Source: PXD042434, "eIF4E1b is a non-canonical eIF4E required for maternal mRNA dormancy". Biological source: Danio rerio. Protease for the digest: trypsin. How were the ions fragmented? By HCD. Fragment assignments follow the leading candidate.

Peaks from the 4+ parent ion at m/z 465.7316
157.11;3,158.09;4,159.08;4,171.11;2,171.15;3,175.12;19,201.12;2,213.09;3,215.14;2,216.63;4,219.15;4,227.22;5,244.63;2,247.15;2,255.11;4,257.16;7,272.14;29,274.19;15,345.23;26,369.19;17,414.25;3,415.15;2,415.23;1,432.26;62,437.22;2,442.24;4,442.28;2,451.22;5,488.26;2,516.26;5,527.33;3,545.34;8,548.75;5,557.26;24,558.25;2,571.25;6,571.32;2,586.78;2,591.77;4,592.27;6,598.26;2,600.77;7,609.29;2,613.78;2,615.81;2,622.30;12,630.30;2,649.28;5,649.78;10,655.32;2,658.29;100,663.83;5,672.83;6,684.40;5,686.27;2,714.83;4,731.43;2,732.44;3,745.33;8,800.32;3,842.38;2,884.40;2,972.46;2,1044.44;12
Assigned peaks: 175.12 is y1; 274.19 is y2; 345.23 is y3; 432.26 is y4; 216.63 is y4^2+; 545.34 is y5; 615.81 is y11^2+; 672.83 is y12^2+; 272.14 is b2; 369.19 is b3; 516.26 is b4; 630.30 is b5; 745.33 is b6; 451.22 is b7^2+; 557.26 is b9^2+; 600.77 is b10^2+; 658.29 is b11^2+; 714.83 is b12^2+; 157.11 is y1-H2O; 158.09 is y1-NH3; 257.16 is y2-NH3; 414.25 is y4-H2O; 415.23 is y4-NH3; 527.33 is y5-H2O; 663.83 is y12-H2O^2+; 255.11 is b2-NH3; 884.40 is b7-NH3; 548.75 is b9-NH3^2+; 591.77 is b10-H2O^2+; 649.28 is b11-H2O^2+; 649.78 is b11-NH3^2+; 488.26 is a4; 159.08 is int SA; 171.11 is int AV; 201.12 is int LS; 213.09 is int DP; 415.15 is int PDSD; 592.27 is b10-H2O^2+ 13C
Potential peptides:
1) RDPFNDRPDSDLSAVR, probability 0.99
PTMs: none | Theoretical neutral mass: 1858.8922 Da | Intensity explained: 83% | Taxon: Danio rerio | Measured neutral mass: 1858.897 Da